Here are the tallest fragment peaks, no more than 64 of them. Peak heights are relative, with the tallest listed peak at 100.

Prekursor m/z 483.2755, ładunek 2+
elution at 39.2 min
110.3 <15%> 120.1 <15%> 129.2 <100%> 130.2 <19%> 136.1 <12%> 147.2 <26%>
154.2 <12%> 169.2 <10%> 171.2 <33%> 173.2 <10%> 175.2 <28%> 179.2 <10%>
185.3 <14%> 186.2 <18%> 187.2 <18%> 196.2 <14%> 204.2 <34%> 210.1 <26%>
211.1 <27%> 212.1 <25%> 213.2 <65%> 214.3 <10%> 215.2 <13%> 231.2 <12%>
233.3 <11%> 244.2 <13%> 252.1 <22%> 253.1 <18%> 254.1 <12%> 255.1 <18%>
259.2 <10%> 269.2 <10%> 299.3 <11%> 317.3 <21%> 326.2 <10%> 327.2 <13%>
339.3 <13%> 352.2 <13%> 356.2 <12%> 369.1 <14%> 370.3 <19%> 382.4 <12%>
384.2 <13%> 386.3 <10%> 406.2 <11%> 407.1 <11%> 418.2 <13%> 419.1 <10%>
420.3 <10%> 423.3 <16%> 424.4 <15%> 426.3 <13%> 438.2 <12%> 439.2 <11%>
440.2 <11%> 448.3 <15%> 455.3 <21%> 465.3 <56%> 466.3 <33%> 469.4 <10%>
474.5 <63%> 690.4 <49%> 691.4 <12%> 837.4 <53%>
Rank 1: KFSNATLGK, near certain
Modified residues: none
Elemental formula: C43H72N12O13
Monoisotopic mass: 964.5342 Da
Bond coverage: 6 of 8
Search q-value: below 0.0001
Order not fixed by the main ion series: S3-A5
Ion assignments: Imm-F at 120.1, y1-H2O at 129.2, y1 at 147.2, y2-H2O at 186.2, y2-NH3 at 187.2, y2 at 204.2, b2-NH3 at 259.2, y3-H2O at 299.3, y3 at 317.3, y4 at 418.2, prec-H2O(2+) at 474.5, y7 at 690.4, y7 M+1 at 691.4, y8 at 837.4

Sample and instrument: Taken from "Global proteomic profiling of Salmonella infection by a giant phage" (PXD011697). The sample material stems from Salmonella phage SPN3US. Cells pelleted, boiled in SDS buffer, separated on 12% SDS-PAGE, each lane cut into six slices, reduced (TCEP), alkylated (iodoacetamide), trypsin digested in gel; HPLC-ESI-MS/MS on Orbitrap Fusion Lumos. The sample: material: cells; medium: M9CA medium with glucose. The proteins had been digested by trypsin. Measured on Orbitrap Fusion Lumos. Fragment masses are of low resolution, good to about 0.5 m/z.